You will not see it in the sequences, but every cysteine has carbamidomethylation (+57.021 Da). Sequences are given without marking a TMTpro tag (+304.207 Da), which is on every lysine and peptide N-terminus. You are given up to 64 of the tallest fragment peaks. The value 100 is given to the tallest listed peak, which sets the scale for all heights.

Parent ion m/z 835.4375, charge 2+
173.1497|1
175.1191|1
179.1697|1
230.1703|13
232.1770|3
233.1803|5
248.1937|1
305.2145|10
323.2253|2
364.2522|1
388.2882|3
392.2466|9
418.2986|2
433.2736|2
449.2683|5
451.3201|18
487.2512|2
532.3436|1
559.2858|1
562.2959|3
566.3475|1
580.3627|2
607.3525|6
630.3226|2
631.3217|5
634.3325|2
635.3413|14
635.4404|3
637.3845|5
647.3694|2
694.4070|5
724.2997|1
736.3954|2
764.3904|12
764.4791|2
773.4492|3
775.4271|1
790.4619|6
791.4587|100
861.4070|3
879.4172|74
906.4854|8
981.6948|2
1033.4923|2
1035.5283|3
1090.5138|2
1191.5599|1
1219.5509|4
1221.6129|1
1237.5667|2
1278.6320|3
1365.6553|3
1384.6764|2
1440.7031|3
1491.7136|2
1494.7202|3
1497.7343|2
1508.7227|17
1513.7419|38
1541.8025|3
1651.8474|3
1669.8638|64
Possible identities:
1) SGWEDPGGEK | 0.99
PTMs: only the fixed ones
Calculated mass: 1668.8604 Da
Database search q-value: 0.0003
Neutral mass: 1668.860 Da
Residues the ladder does not order: none
Ion assignments: 451.3201 y1; 580.3627 y2; 637.3845 y3; 694.4070 y4; 791.4587 y5; 906.4854 y6; 1035.5283 y7; 1221.6129 y8; 1278.6320 y9; 392.2466 b1; 449.2683 b2; 635.3413 b3; 764.3904 b4; 879.4172 b5; 1033.4923 b7; 1090.5138 b8; 1219.5509 b9; 773.4492 y5-18; 861.4070 b5-18; 364.2522 a1; 607.3525 a3; 736.3954 a4; 1191.5599 a9; 1669.8638 precursor; 305.2145 cleaved tag

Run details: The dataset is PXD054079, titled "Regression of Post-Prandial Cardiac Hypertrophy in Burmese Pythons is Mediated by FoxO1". Sample from Python bivittatus. The sample: material: heart ventricle tissue; mixed: pooled feeding timepoints (TMT multiplex). Protease for the digest: trypsin. The data come from Q Exactive HF-X. Processing: isotope clusters collapsed and converted to charge 1; other peaks left as measured.